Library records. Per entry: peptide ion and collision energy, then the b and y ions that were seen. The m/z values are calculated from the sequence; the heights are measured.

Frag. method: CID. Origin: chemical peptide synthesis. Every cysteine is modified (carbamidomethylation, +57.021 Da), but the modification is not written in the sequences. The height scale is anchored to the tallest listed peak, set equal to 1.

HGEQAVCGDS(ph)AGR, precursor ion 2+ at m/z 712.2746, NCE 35
BEGIN PEAKS
mz 232.140 abund 0.050 "y2"
mz 303.178 abund 0.270 "y3"
mz 324.130 abund 0.210 "b3"
mz 451.165 abund 0.050 "y8^2"
mz 452.189 abund 0.110 "b4"
mz 470.176 abund 0.330 "y4"
mz 477.690 abund 0.030 "b9^2"
mz 523.226 abund 0.400 "b5"
mz 550.713 abund 0.040 "y10^2"
mz 561.190 abund 0.080 "b10^2"
mz 596.708 abund 0.140 "b11^2"
mz 615.234 abund 0.020 "y11^2"
mz 622.294 abund 1.000 "b6"
mz 642.224 abund 0.320 "y6"
mz 643.745 abund 0.150 "y12^2"
mz 782.325 abund 0.380 "b7"
mz 802.255 abund 0.360 "y7"
mz 839.346 abund 0.070 "b8"
mz 901.323 abund 0.240 "y8"
mz 954.373 abund 0.710 "b9"
mz 972.360 abund 0.350 "y9"
mz 1100.419 abund 0.060 "y10"
mz 1121.372 abund 0.030 "b10"
mz 1192.409 abund 0.090 "b11"
mz 1229.462 abund 0.040 "y11"
mz 1249.430 abund 0.040 "b12"
mz 1286.483 abund 0.260 "y12"
END PEAKS

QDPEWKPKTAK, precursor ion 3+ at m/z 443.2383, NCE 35
BEGIN PEAKS
mz 147.113 abund 0.013 "y1"
mz 244.093 abund 0.104 "b2"
mz 272.676 abund 0.065 "y5^2"
mz 319.198 abund 0.013 "y3"
mz 336.724 abund 0.156 "y6^2"
mz 429.763 abund 1.000 "y7^2"
mz 470.188 abund 0.065 "b4"
mz 494.285 abund 0.013 "y8^2"
mz 542.811 abund 0.844 "y9^2"
mz 544.345 abund 0.208 "y5"
mz 591.301 abund 0.351 "b10^2"
mz 600.325 abund 0.104 "y10^2"
mz 656.267 abund 0.247 "b5"
END PEAKS

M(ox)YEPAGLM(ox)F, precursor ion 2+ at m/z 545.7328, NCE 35
BEGIN PEAKS
mz 166.086 abund 0.105 "y1"
mz 311.106 abund 0.290 "b2"
mz 313.122 abund 0.566 "y2"
mz 426.206 abund 0.079 "y3"
mz 440.149 abund 0.632 "b3"
mz 483.227 abund 0.171 "y4"
mz 537.201 abund 0.237 "b4"
mz 608.238 abund 0.224 "b5"
mz 651.317 abund 1.000 "y6"
mz 665.260 abund 0.092 "b6"
mz 778.344 abund 0.829 "b7"
mz 780.360 abund 0.039 "y7"
mz 925.379 abund 0.461 "b8"
END PEAKS

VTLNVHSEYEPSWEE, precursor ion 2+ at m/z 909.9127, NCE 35
BEGIN PEAKS
mz 463.182 abund 0.040 "y3"
mz 646.757 abund 0.030 "y10^2"
mz 647.267 abund 0.720 "y5"
mz 664.378 abund 0.030 "b6"
mz 751.410 abund 0.010 "b7"
mz 771.865 abund 0.100 "b13^2"
mz 776.310 abund 0.100 "y6"
mz 809.855 abund 0.040 "y13^2"
mz 836.386 abund 0.260 "b14^2"
mz 880.452 abund 0.060 "b8"
mz 939.373 abund 0.030 "y7"
mz 1043.516 abund 0.160 "b9"
mz 1155.448 abund 0.040 "y9"
mz 1172.558 abund 1.000 "b10"
mz 1269.611 abund 0.020 "b11"
mz 1292.507 abund 0.030 "y10"
mz 1356.643 abund 0.050 "b12"
mz 1505.618 abund 0.010 "y12"
mz 1542.722 abund 0.100 "b13"
END PEAKS

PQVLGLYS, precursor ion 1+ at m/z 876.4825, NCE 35
BEGIN PEAKS
mz 325.187 abund 0.170 "b3"
mz 438.271 abund 0.170 "b4"
mz 439.219 abund 0.010 "y4"
mz 495.293 abund 0.130 "b5"
mz 552.303 abund 0.060 "y5"
mz 608.377 abund 0.710 "b6"
mz 651.371 abund 0.070 "y6"
mz 771.440 abund 1.000 "b7"
END PEAKS

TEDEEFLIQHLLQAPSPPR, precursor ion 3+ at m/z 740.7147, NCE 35
BEGIN PEAKS
mz 231.098 abund 0.020 "b2"
mz 277.158 abund 0.050 "y5^2"
mz 312.677 abund 0.010 "y6^2"
mz 346.124 abund 0.020 "b3"
mz 369.224 abund 0.050 "y3"
mz 376.706 abund 0.020 "y7^2"
mz 456.257 abund 0.040 "y4"
mz 475.167 abund 0.020 "b4"
mz 553.309 abund 1.000 "y5"
mz 558.320 abund 0.040 "y10^2"
mz 604.210 abund 0.040 "b5"
mz 622.349 abund 0.160 "y11^2"
mz 624.346 abund 0.250 "y6"
mz 678.891 abund 0.260 "y12^2"
mz 735.433 abund 0.020 "y13^2"
mz 751.278 abund 0.020 "b6"
mz 752.405 abund 0.300 "y7"
mz 798.899 abund 0.350 "b13^2"
mz 808.967 abund 0.120 "y14^2"
mz 834.417 abund 0.940 "b14^2"
mz 864.362 abund 0.040 "b7"
mz 865.489 abund 0.060 "y8"
mz 873.489 abund 0.080 "y15^2"
mz 882.944 abund 0.030 "b15^2"
mz 926.460 abund 0.030 "b16^2"
mz 938.010 abund 0.080 "y16^2"
mz 977.446 abund 0.030 "b8"
mz 978.573 abund 0.030 "y9"
mz 995.523 abund 0.520 "y17^2"
mz 1105.505 abund 0.010 "b9"
mz 1242.564 abund 0.010 "b10"
mz 1355.648 abund 0.030 "b11"
mz 1356.775 abund 0.020 "y12"
mz 1468.732 abund 0.030 "b12"
mz 1469.859 abund 0.030 "y13"
mz 1667.828 abund 0.020 "b14"
END PEAKS

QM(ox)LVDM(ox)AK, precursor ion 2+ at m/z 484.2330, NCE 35
BEGIN PEAKS
mz 147.113 abund 0.052 "y1"
mz 218.150 abund 0.207 "y2"
mz 276.101 abund 0.155 "b2"
mz 346.686 abund 0.103 "y6^2"
mz 365.185 abund 0.707 "y3"
mz 389.185 abund 0.086 "b3"
mz 420.204 abund 0.034 "y7^2"
mz 480.212 abund 0.293 "y4"
mz 579.281 abund 1.000 "y5"
mz 603.281 abund 0.069 "b5"
mz 692.365 abund 0.896 "y6"
mz 821.353 abund 0.052 "b7"
mz 839.400 abund 0.017 "y7"
END PEAKS

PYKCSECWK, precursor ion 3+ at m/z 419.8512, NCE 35
BEGIN PEAKS
mz 147.113 abund 0.030 "y1"
mz 247.115 abund 0.060 "y3^2"
mz 261.123 abund 0.090 "b2"
mz 275.128 abund 0.070 "b4^2"
mz 318.644 abund 0.040 "b5^2"
mz 333.192 abund 0.050 "y2"
mz 355.152 abund 0.020 "y5^2"
mz 383.165 abund 0.040 "b6^2"
mz 389.218 abund 0.150 "b3"
mz 435.168 abund 0.040 "y6^2"
mz 463.181 abund 0.040 "b7^2"
mz 493.223 abund 0.270 "y3"
mz 499.215 abund 0.350 "y7^2"
mz 549.249 abund 0.020 "b4"
mz 556.220 abund 0.100 "b8^2"
mz 580.747 abund 1.000 "y8^2"
mz 622.265 abund 0.070 "y4"
mz 709.297 abund 0.110 "y5"
mz 765.324 abund 0.020 "b6"
mz 869.328 abund 0.200 "y6"
mz 925.354 abund 0.020 "b7"
END PEAKS